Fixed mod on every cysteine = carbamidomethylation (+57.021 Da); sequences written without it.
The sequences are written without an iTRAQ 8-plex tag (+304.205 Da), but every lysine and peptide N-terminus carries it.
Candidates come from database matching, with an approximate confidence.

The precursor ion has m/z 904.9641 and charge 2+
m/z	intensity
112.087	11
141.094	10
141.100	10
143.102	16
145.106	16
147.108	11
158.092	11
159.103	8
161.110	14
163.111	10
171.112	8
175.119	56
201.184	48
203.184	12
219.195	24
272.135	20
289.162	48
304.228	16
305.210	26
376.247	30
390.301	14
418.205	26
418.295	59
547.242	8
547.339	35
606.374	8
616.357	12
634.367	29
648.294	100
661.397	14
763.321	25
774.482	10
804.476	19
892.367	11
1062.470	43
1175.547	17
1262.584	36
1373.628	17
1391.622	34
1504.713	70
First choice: LESIGLEN(+0.98)TEENR
Certainty: secure, 99%
PTMs: deamidation on N8 | Formula: C68[13C]7H125N20[15N]O30 | Mass error: +1.7 ppm | Share of listed intensity explained: 68% | Cleavages seen: 12 of 12 | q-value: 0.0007 | Protein's organism: Phaeodactylum tricornutum | Stretches of unproven order: none
Fragment ions:
m/z 112.087: Imm-R-NH3
m/z 158.092: y1-NH3
m/z 171.112: int. IG
m/z 175.119: y1
m/z 272.135: y2-NH3
m/z 289.162: y2
m/z 305.210: cleaved tag
m/z 390.301: a1
m/z 418.205: y3
m/z 418.295: b1
m/z 547.242: y4
m/z 547.339: b2
m/z 606.374: a3
m/z 616.357: b3-H2O
m/z 634.367: b3
m/z 648.294: y5
m/z 763.321: y6
m/z 804.476: b5
m/z 892.367: y7
m/z 1062.470: y9
m/z 1175.547: y10
m/z 1262.584: y11
m/z 1373.628: y12-H2O
m/z 1391.622: y12

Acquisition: Sample from Phaeodactylum tricornutum. The sample: material: cells. The protease here was trypsin. What were the spectra measured on? LTQ Orbitrap Velos.